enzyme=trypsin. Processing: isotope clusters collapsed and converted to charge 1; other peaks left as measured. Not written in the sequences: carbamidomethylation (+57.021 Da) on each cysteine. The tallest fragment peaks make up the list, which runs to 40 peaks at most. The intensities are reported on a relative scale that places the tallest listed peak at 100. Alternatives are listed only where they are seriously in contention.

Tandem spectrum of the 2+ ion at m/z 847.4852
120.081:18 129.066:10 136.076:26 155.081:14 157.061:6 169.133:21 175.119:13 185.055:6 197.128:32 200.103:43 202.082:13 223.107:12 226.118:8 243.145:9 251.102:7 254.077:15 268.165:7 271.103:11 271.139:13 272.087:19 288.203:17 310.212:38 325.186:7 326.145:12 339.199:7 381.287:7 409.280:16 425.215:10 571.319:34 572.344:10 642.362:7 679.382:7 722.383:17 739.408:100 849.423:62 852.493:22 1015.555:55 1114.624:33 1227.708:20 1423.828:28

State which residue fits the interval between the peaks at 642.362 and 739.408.
Subtraction gives 97.046, which matches the residue mass of proline (P) (97.053).

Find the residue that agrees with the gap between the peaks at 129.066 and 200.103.
They sit 71.037 apart, and that matches alanine (A) (residue mass 71.037).

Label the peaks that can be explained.
y1 175.119, y2 288.203, y6 642.362, y7 739.408, y8 852.493, y9 1015.555, y10 1114.624, y11 1227.708, y13 1423.828, b2 129.066, b3 200.103, b4 271.139, y7-NH3 722.383, a4 243.145, PG internal 155.081, PV-CO internal 169.133, PV internal 197.128, PGA internal 226.118, APV internal 268.165, PVL internal 310.212, PVLV internal 409.280, PVLVY internal 572.344, Imm-Y 136.076

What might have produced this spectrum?
1) GAAAPVLVYIPPGAELR, probability 99%

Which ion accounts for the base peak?
Peak at m/z 739.408, assigned y7: the last 7 residues (PPGAELR), charge 1+.